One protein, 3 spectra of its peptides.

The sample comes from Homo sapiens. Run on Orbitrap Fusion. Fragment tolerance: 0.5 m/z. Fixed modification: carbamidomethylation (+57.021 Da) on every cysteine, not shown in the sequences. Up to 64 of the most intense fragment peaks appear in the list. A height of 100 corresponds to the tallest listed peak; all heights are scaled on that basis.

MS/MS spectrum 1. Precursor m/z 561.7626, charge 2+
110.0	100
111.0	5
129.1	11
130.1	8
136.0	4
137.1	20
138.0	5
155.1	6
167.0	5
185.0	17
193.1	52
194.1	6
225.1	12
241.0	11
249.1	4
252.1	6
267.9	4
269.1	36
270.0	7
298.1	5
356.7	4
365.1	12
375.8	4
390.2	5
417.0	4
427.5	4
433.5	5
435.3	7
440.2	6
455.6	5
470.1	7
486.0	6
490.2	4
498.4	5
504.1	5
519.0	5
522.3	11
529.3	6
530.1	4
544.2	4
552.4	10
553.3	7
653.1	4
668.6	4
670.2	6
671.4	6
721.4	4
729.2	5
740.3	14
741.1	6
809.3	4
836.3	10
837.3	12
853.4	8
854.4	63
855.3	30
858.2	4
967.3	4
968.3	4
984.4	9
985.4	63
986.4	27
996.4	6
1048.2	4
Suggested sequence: HMNSMSHLR(+10.01) 99%
Fragment assignments: {"167.0": "y1-H2O", "185.0": "y1", "241.0": "a2", "269.1": "b2", "298.1": "y2", "365.1": "b3-H2O", "435.3": "y3", "470.1": "b4", "522.3": "y4", "552.4": "precursor-H2O^2", "670.2": "b6-H2O", "740.3": "y6", "836.3": "y7-H2O", "837.3": "y7-NH3", "854.4": "y7", "855.3": "y7 M+1", "967.3": "y8-H2O", "985.4": "y8", "986.4": "y8 M+1"}

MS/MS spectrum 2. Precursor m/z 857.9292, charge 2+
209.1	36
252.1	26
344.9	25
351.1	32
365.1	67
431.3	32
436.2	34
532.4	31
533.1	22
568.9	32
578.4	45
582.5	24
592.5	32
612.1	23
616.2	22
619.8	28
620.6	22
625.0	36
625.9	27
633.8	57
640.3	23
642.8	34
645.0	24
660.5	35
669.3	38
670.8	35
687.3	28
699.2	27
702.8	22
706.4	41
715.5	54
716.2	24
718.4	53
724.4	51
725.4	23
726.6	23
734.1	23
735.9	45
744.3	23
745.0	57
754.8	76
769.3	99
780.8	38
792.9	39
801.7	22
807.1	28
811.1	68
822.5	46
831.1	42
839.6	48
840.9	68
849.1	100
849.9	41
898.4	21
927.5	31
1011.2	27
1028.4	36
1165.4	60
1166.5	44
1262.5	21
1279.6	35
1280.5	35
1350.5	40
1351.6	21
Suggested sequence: INHANHTGSNHTYLK(+8.01) 99%
Fragment assignments: {"365.1": "b3", "431.3": "y3", "436.2": "b4", "532.4": "y4", "640.3": "y11^2", "642.8": "b12^2", "669.3": "y5", "687.3": "b6", "724.4": "b13^2", "744.3": "y13^2", "849.1": "precursor-H2O^2", "927.5": "y8", "1028.4": "y9", "1165.4": "y10", "1166.5": "y10 M+1", "1262.5": "y11-NH3", "1279.6": "y11", "1280.5": "y11 M+1", "1350.5": "y12", "1351.6": "y12 M+1"}

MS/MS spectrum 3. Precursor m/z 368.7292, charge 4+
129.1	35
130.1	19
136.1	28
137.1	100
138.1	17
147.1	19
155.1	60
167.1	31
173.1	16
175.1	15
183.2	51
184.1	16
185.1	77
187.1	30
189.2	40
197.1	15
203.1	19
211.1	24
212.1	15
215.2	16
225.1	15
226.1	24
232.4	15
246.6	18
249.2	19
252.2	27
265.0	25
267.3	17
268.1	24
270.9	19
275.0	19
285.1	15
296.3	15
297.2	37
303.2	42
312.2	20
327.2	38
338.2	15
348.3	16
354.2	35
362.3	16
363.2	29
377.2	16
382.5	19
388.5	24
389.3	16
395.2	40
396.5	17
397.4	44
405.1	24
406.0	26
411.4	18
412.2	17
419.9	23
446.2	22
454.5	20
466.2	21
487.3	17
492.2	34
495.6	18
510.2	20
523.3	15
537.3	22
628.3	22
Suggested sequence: R(+10.01)THSK(+8.01)PLPPLTAK(+8.01) 99%
Fragment assignments: {"137.1": "y1-H2O", "155.1": "y1", "203.1": "b3^2", "226.1": "y2", "246.6": "b4^2", "268.1": "b2", "327.2": "y3", "363.2": "b6^2", "377.2": "a3", "405.1": "b3", "419.9": "b7^2", "492.2": "b4", "537.3": "y5", "628.3": "b5"}

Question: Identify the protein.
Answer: Inner nuclear membrane protein Man1 (LEMD3, Q9Y2U8).

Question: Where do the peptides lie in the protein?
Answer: RTHSKPLPPLTAK (288-300), INHANHTGSNHTYLK (424-438), HMNSMSHLR (891-899).

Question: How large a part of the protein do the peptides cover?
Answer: Covered residues: 37/911 (4%).